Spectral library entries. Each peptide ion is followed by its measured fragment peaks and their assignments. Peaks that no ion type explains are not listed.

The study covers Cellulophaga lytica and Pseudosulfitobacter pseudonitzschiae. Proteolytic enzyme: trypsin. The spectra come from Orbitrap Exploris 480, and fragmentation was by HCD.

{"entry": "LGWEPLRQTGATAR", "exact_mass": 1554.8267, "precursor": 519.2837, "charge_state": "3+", "ions": [[143.12, 4, "a(2)+"], [159.09, 26, "immonium W"], [171.11, 5, "b(2)+"], [175.12, 6, "y(1)+"], [216.11, 2, "int GW-CO"], [244.11, 6, "int GW"], [246.16, 2, "y(2)+"], [288.13, 2, "int WE-CO"], [316.13, 3, "int WE"], [357.19, 5, "b(3)+"], [430.74, 3, "y(8)++"], [475.26, 3, "y(5)+"], [486.23, 2, "b(4)+"], [487.28, 4, "y(9)++"], [526.80, 2, "y(10)-H2O++"], [527.30, 9, "y(10)-NH3++"], [535.81, 100, "y(10)++"], [576.31, 3, "y(6)+"], [591.32, 7, "y(11)-H2O++"], [600.33, 41, "y(11)++"], [693.37, 34, "y(12)++"], [704.36, 4, "y(7)+"], [712.87, 4, "y(13)-H2O++"], [713.37, 4, "y(13)-NH3++"], [721.88, 86, "y(13)++"], [1053.58, 3, "y(10)-NH3+"]]}
ID confidence: 99%

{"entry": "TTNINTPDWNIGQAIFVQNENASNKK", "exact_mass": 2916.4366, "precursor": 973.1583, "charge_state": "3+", "ions": [[129.10, 9, "y(1)-H2O+"], [175.11, 7, "a(2)+"], [185.09, 8, "b(2)-H2O+"], [200.14, 24, "int NI-CO"], [203.10, 13, "b(2)+"], [216.10, 13, "int TN"], [228.13, 15, "int NI"], [299.14, 25, "b(3)-H2O+"], [317.15, 51, "b(3)+"], [329.18, 8, "int TNI"], [402.24, 18, "a(4)+"], [430.23, 20, "b(4)+"], [443.23, 9, "int TNIN"], [476.28, 7, "y(4)+"], [513.21, 15, "int PDWN"], [544.28, 8, "b(5)+"], [626.30, 16, "int PDWNI"], [628.30, 11, "b(6)-NH3+"], [639.83, 8, "y(11)++"], [645.32, 18, "b(6)+"], [661.37, 10, "y(6)+"], [731.89, 6, "y(13)++"], [790.41, 10, "y(7)+"], [887.42, 6, "y(8)-NH3+"], [904.45, 17, "y(8)+"], [937.99, 9, "y(17)++"], [967.14, 7, "precursor-H2O+++"], [1015.49, 10, "y(9)-NH3+"], [1031.03, 19, "y(18)++"], [1032.51, 30, "y(9)+"], [1128.56, 17, "y(20)-NH3++"], [1131.57, 22, "y(10)+"], [1137.07, 100, "y(20)++"], [1187.60, 31, "y(21)++"], [1235.60, 9, "y(22)-H2O++"], [1236.12, 18, "y(22)-NH3++"], [1244.61, 30, "y(22)++"], [1278.65, 41, "y(11)+"], [1292.63, 7, "y(23)-NH3++"], [1391.73, 14, "y(12)+"], [1462.77, 14, "y(13)+"], [1647.86, 20, "y(15)+"]]}
ID confidence: 99%

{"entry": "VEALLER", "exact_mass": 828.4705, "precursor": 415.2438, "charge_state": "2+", "ions": [[102.06, 4, "immonium E"], [158.09, 2, "y(1)-NH3+"], [175.12, 15, "y(1)+"], [201.12, 40, "a(2)+"], [229.12, 27, "b(2)+"], [287.13, 3, "y(2)-NH3+"], [300.16, 6, "b(3)+"], [304.16, 5, "y(2)+"], [400.22, 3, "y(3)-NH3+"], [417.25, 16, "y(3)+"], [427.25, 2, "int EALL"], [530.33, 17, "y(4)+"], [584.34, 2, "y(5)-NH3+"], [601.37, 100, "y(5)+"], [712.40, 6, "y(6)-H2O+"], [730.41, 48, "y(6)+"]]}
ID confidence: 99%

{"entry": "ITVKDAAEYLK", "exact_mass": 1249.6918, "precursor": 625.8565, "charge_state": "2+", "ions": [[129.10, 99, "y(1)-H2O+"], [130.09, 23, "y(1)-NH3+"], [136.08, 48, "immonium Y"], [147.11, 51, "y(1)+"], [173.13, 19, "int TV-CO"], [187.14, 30, "a(2)+"], [197.13, 27, "b(2)-H2O+"], [201.12, 10, "int TV"], [215.14, 43, "b(2)+"], [228.17, 16, "int VK"], [260.20, 23, "y(2)+"], [296.20, 23, "b(3)-H2O+"], [387.15, 11, "int DAAE"], [423.26, 18, "y(3)+"], [460.74, 8, "y(8)-NH3++"], [469.25, 50, "y(8)++"], [518.79, 41, "y(9)++"], [552.30, 18, "y(4)+"], [557.33, 11, "b(5)+"], [560.31, 10, "y(10)-H2O++"], [569.31, 73, "y(10)++"], [616.85, 23, "precursor-H2O++"], [623.34, 7, "y(5)+"], [694.38, 27, "y(6)+"], [791.39, 19, "y(7)-H2O+"], [809.40, 100, "y(7)+"], [828.45, 32, "b(8)+"], [937.50, 86, "y(8)+"], [963.51, 7, "a(9)+"], [991.51, 30, "b(9)+"], [1036.57, 56, "y(9)+"], [1104.60, 9, "b(10)+"], [1137.61, 19, "y(10)+"]]}
ID confidence: 99%

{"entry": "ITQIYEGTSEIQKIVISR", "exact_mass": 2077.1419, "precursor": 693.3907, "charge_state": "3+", "ions": [[101.07, 17, "immonium Q"], [136.08, 11, "immonium Y"], [175.12, 4, "y(1)+"], [187.14, 14, "a(2)+"], [197.13, 11, "b(2)-H2O+"], [212.10, 2, "int TQ-H2O"], [214.16, 11, "int QI-CO"], [215.14, 11, "b(2)+"], [230.11, 16, "int TQ"], [242.15, 6, "int QI"], [249.16, 4, "int IY-CO"], [262.15, 6, "y(2)+"], [265.12, 4, "int YE-CO"], [277.15, 3, "int IY"], [293.11, 6, "int YE"], [325.19, 28, "b(3)-H2O+"], [343.20, 21, "b(3)+"], [350.14, 2, "int YEG"], [375.24, 7, "y(3)+"], [428.29, 3, "a(4)+"], [456.28, 6, "b(4)+"], [474.30, 16, "y(4)+"], [478.82, 3, "y(8)++"], [543.34, 2, "y(9)++"], [586.85, 9, "y(10)++"], [587.39, 14, "y(5)+"], [637.38, 7, "y(11)++"], [656.88, 4, "y(12)-H2O++"], [665.89, 49, "y(12)++"], [687.38, 2, "precursor-H2O+++"], [715.48, 12, "y(6)+"], [721.40, 12, "y(13)-H2O++"], [730.41, 44, "y(13)++"], [793.93, 4, "b(14)-H2O++"], [802.94, 6, "b(14)++"], [811.94, 100, "y(14)++"], [843.54, 17, "y(7)+"], [859.48, 3, "y(15)-H2O++"], [859.97, 3, "y(15)-NH3++"], [868.48, 47, "y(15)++"], [923.51, 7, "y(16)-H2O++"], [924.00, 18, "y(16)-NH3++"], [932.51, 16, "y(16)++"], [956.63, 11, "y(8)+"], [974.03, 2, "y(17)-H2O++"], [983.04, 13, "y(17)++"], [1085.67, 6, "y(9)+"], [1172.70, 12, "y(10)+"], [1273.74, 3, "y(11)+"], [1330.77, 12, "y(12)+"], [1459.82, 5, "y(13)+"], [1622.87, 3, "y(14)+"]]}
ID confidence: 99%